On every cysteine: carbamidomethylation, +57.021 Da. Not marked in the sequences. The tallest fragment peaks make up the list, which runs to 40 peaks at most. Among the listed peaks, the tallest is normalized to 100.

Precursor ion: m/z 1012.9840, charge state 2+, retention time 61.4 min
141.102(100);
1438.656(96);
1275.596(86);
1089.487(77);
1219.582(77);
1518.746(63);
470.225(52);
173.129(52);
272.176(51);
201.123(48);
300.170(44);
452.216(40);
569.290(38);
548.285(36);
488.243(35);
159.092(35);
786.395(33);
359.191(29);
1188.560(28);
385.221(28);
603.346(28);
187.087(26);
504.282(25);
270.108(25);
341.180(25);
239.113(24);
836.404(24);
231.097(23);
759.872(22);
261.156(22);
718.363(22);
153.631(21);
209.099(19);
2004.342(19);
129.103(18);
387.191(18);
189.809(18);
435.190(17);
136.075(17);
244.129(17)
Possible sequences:
* SLGTEVYSVSTDTHYTHK: 99%
Calculated monoisotopic mass: 2023.9487 Da | Mass error: +2.3 ppm | Intensity explained: 50% | Backbone bonds with an ion: 10 of 17 | Observed mass: 2023.953 Da | Stretches of unproven order: S1-L2, G3-T4, S10-D12, T13-H14, T16-K18
Ion assignments: y3 385.221, y4 548.285, y6 786.395, y9 1089.487, y10 1188.560, y11 1275.596, y12 1438.656, b2 201.123, b4 359.191, b5 488.243, y1-H2O 129.103, b4-H2O 341.180, b5-H2O 470.225, b6-H2O 569.290, a2 173.129, int(TE) 231.097, int(TH) 239.113, Imm-Y 136.075

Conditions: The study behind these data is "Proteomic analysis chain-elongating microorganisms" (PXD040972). Experimental condition: organism: Clostridium kluyveri-dominated enrichment culture; material: cell pellet; medium: mineral medium. The digestion used trypsin. MS2 spectra: HCD, acquired on Q Exactive.